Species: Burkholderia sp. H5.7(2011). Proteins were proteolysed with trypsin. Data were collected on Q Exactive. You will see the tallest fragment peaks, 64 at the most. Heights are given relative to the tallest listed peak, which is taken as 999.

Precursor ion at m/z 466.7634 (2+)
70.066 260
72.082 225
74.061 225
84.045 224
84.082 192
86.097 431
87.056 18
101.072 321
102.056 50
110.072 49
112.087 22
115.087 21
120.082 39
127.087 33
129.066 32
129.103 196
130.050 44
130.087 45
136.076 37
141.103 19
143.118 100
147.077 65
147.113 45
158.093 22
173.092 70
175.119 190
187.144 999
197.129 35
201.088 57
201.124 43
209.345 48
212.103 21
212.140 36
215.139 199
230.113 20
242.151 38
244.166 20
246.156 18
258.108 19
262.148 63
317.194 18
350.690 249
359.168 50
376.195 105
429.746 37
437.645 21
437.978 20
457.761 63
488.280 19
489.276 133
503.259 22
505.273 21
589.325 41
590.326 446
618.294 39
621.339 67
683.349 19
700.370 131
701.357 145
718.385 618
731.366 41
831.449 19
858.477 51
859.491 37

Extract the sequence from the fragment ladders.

The precursor's neutral mass is 931.512 Da, given m/z 466.7634 and charge 2+.

y-ion ladder, read starting at the C-terminus, from H2O plus a proton (19.018):
y1 175.119: +156.101 = R
y2 262.148: +87.029 = S
y3 376.195: +114.047 = N
y4 489.276: +113.081 = L/I
y5 590.326: +101.050 = T
y6 718.385: +128.059 = Q
MH+ - last y ion: 214.13 = a gap that fits L/I + T (order open)

Putting the steps together: (214.13 Da)QTLNSR. This is not a full sequence. L stands for leucine or isoleucine, which have the same mass.

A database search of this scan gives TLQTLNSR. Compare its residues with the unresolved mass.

214.13 Da is TL, whose residues add up to 214.132.
Total: 931.509 Da calculated, 931.512 Da from the precursor.

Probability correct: 99%
Fragment matches:
175.119 → y1
262.148 → y2
376.195 → y3
489.276 → y4
590.326 → y5
718.385 → y6
215.139 → b2
158.093 → y1-NH3
359.168 → y3-NH3
700.370 → y6-H2O
701.357 → y6-NH3
350.690 → y6-H2O 2+
197.129 → b2-H2O
74.061 → a1
187.144 → a2
457.761 → parent-H2O 2+
212.103 → QT-H2O internal
230.113 → QT internal
242.151 → LQ internal
84.045 → imm Q-NH3
86.097 → imm L/I
87.056 → imm N
101.072 → imm Q
112.087 → imm R-NH3